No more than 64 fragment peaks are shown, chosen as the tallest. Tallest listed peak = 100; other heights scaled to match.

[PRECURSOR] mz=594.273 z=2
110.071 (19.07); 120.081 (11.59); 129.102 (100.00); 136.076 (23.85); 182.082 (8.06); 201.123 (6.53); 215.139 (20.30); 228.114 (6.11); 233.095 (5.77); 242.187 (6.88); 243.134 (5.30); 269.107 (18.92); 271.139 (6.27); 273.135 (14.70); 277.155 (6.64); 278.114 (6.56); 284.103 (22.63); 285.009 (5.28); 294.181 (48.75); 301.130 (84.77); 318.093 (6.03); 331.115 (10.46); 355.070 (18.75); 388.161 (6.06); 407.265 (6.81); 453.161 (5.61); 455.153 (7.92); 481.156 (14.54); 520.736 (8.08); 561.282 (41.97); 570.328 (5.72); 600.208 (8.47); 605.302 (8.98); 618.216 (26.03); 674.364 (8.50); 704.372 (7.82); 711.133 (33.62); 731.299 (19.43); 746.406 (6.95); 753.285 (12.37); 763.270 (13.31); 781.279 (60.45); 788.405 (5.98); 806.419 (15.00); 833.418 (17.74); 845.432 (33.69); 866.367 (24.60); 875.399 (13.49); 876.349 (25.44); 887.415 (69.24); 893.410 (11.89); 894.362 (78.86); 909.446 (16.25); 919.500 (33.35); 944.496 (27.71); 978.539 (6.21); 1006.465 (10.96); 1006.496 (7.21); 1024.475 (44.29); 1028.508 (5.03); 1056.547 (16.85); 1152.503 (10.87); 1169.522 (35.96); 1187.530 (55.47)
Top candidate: YHSDDYIKF
How sure: 99%
Calculated mass: 1186.5295 Da
Backbone bonds with an ion: 6 of 8
Peak annotations:
110.071 (19.07) (imm. H); 120.081 (11.59) (imm. F); 129.102 (100.00) (unassigned); 136.076 (23.85) (imm. Y); 182.082 (8.06) (unassigned); 201.123 (6.53) (unassigned); 215.139 (20.30) (unassigned); 228.114 (6.11) (unassigned); 233.095 (5.77) (unassigned); 242.187 (6.88) (internal IK); 243.134 (5.30) (unassigned); 269.107 (18.92) (unassigned); 271.139 (6.27) (unassigned); 273.135 (14.70) (a2); 277.155 (6.64) (y2-NH3); 278.114 (6.56) (unassigned); 284.103 (22.63) (unassigned); 285.009 (5.28) (unassigned); 294.181 (48.75) (y2); 301.130 (84.77) (b2); 318.093 (6.03) (internal SDD); 331.115 (10.46) (unassigned); 355.070 (18.75) (unassigned); 388.161 (6.06) (b3); 407.265 (6.81) (y3); 453.161 (5.61) (unassigned); 455.153 (7.92) (internal HSDD); 481.156 (14.54) (internal SDDY); 520.736 (8.08) (unassigned); 561.282 (41.97) (unassigned); 570.328 (5.72) (y4); 600.208 (8.47) (b5-H2O); 605.302 (8.98) (unassigned); 618.216 (26.03) (b5); 674.364 (8.50) (unassigned); 704.372 (7.82) (unassigned); 711.133 (33.62) (unassigned); 731.299 (19.43) (unassigned); 746.406 (6.95) (unassigned); 753.285 (12.37) (a6); 763.270 (13.31) (b6-H2O); 781.279 (60.45) (b6); 788.405 (5.98) (unassigned); 806.419 (15.00) (unassigned); 833.418 (17.74) (unassigned); 845.432 (33.69) (unassigned); 866.367 (24.60) (a7); 875.399 (13.49) (unassigned); 876.349 (25.44) (b7-H2O); 887.415 (69.24) (y7); 893.410 (11.89) (unassigned); 894.362 (78.86) (b7); 909.446 (16.25) (unassigned); 919.500 (33.35) (unassigned); 944.496 (27.71) (unassigned); 978.539 (6.21) (unassigned); 1006.465 (10.96) (y8-H2O); 1006.496 (7.21) (unassigned); 1024.475 (44.29) (y8); 1028.508 (5.03) (unassigned); 1056.547 (16.85) (unassigned); 1152.503 (10.87) (unassigned); 1169.522 (35.96) (unassigned); 1187.530 (55.47) (precursor)

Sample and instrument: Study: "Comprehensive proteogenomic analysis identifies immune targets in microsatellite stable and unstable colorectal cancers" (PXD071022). Organism of origin: Homo sapiens. Sample conditions: material: primary tumor tissue (colon); clinical group: colorectal adenocarcinoma; extract: HLA class I peptides (W6/32 immunoprecipitation). Prep note: protease digestion skipped. What were the spectra measured on? Orbitrap Ascend.